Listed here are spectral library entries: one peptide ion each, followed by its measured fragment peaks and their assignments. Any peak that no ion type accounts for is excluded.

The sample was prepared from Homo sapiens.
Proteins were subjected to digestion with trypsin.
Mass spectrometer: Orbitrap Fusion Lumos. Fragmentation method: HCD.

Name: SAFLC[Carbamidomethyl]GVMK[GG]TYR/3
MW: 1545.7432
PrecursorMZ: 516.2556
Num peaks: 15
131.081 100 a(2)
133.043 25 C(cam) immonium
136.075 21 Y immonium
159.076 43 b(2)
175.118 18 y(1)
306.145 28 b(3)
406.709 19 y(5)++
439.234 32 y(3)
564.770 63 y(8)++
681.365 34 y(4)
694.856 23 y(10)++
812.412 94 y(5)
911.483 21 y(6)
968.500 85 y(7)
1128.532 67 y(8)
Probability correct: 99%

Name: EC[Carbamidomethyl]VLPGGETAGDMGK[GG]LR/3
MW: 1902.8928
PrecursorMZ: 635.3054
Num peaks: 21
175.118 8 y(1)
212.102 6 int PGG
272.070 30 b(2)-H2O
290.081 20 b(2)
341.145 19 int PGGE
371.138 38 b(3)-H2O
389.150 23 b(3)
442.195 8 int PGGET
502.234 6 b(4)
530.340 9 y(3)
587.363 31 y(4)
692.838 18 y(13)-H2O++
701.842 100 y(13)++
713.333 7 b(7)
718.403 32 y(5)
758.385 18 y(14)++
833.432 14 y(6)
890.452 62 y(7)
961.490 32 y(8)
1062.531 22 y(9)
1305.622 19 y(12)
Probability correct: 99%

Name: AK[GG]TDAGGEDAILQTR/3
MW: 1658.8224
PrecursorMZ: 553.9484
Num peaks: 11
404.226 33 y(3)
517.310 100 y(4)
601.298 9 b(5)
630.394 57 y(5)
701.430 19 y(6)
715.342 17 b(7)
816.459 34 y(7)
844.379 13 b(8)
959.412 20 b(9)
1012.433 9 b(10)-H2O
1030.452 27 b(10)
Probability correct: 99%